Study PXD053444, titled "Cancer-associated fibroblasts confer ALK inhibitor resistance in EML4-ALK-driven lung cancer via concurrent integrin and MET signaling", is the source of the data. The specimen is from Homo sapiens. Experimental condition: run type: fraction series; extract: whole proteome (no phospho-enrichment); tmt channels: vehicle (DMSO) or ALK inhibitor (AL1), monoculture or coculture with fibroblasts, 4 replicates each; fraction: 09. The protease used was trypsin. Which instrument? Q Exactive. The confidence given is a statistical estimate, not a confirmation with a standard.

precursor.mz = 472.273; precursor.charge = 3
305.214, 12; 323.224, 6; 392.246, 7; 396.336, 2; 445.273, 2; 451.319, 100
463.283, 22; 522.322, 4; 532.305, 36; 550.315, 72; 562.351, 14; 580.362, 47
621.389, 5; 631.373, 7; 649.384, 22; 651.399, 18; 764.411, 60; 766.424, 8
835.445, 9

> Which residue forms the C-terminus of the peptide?
K, that is, lysine.

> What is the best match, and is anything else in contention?
[+304.2071]-SASVDAEK[+304.2071]
P(correct): 99%

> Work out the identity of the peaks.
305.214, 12 tag ion; 323.224, 6 unknown; 392.246, 7 b1; 396.336, 2 unknown; 445.273, 2 b2-H2O; 451.319, 100 y1
463.283, 22 b2; 522.322, 4 a3; 532.305, 36 b3-H2O; 550.315, 72 b3; 562.351, 14 y2-H2O; 580.362, 47 y2
621.389, 5 a4; 631.373, 7 b4-H2O; 649.384, 22 b4; 651.399, 18 y3; 764.411, 60 b5; 766.424, 8 y4
835.445, 9 b6

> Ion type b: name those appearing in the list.
b1, b2, b3, b4, b5 and b6.